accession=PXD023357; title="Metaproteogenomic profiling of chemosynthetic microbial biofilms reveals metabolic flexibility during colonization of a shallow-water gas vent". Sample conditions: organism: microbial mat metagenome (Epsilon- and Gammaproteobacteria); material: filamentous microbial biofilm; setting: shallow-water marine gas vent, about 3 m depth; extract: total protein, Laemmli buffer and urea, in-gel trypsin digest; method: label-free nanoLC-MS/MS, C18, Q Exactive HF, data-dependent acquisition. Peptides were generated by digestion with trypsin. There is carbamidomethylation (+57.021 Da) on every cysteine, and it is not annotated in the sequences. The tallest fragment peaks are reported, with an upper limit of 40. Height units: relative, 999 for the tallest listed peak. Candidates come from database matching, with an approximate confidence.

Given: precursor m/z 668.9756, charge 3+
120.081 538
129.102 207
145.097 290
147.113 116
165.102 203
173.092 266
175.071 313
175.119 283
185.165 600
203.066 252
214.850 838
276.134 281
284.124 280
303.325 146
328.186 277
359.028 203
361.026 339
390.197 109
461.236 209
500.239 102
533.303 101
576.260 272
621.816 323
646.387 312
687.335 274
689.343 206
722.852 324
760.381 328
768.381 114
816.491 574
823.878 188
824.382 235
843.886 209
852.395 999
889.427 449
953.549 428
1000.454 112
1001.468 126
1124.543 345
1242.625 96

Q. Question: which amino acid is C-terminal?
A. R, arginine.

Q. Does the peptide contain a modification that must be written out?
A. The answer is no.

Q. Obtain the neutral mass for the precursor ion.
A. Multiplying (m/z − 1.00728) by 3 gives a neutral mass of 2003.905 Da.

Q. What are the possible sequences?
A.
- DSVGSDAMCEHGIIASSIR (prob. 99%)

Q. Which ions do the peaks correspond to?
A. 175.119 [y1+], 533.303 [y5+], 646.387 [y6+], 816.491 [y8+], 953.549 [y9+], 1242.625 [y11+], 621.816 [y11++], 687.335 [y12++], 722.852 [y13++], 823.878 [y15++], 852.395 [y16++], 203.066 [b2+], 843.886 [y16-NH3++], 284.124 [b3-H2O+], 175.071 [a2+], 824.382 [y15++ iso1]

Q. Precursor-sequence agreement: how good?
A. theoretical_mz=668.9753; error=+0.4 ppm.

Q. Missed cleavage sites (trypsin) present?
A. None.

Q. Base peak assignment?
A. m/z 852.395 is due to y16++, that is, the last 16 residues (GSDAMCEHGIIASSIR), charge 2+.

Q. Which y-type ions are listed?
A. y1, y5, y6, y8, y9, y11, y12, y13, y15 and y16.